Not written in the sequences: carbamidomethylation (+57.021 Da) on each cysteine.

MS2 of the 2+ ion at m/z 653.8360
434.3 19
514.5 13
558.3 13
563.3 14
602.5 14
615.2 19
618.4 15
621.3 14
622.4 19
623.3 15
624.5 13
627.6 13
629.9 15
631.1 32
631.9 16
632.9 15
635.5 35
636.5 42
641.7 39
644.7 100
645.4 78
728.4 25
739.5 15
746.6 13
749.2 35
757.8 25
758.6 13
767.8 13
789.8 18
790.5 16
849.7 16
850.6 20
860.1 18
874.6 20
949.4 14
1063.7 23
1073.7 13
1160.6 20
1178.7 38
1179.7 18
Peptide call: KDNSLWESLSK
P(correct): 0.99
Modifications: none
Theoretical neutral mass: 1305.6565 Da
Mass error: +0.7 ppm
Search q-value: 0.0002
Observed mass: 1305.657 Da
Peak annotations: y4 at 434.3 | b5 at 558.3 | y5 at 563.3 | prec-H2O++ at 644.7 | y8 at 949.4 | y9 at 1063.7 | b9 at 1073.7 | b10 at 1160.6 | y10 at 1178.7 | y10 isotope at 1179.7

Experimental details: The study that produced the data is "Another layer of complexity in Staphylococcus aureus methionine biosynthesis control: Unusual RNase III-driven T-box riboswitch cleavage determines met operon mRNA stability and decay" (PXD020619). This sample is of Staphylococcus aureus subsp. aureus str. Newman origin. Recorded for this sample: strain: Newman; material: cells; medium: chemically defined medium without methionine; treatment: methionine addition after methionine deprivation; dose: 10 mM methionine; time: 60 min after methionine addition; method: Orbitrap Elite, label-free. Enzymatic digestion was performed using trypsin. Which fragmentation method? CID. Fragment tolerance: 0.5 m/z.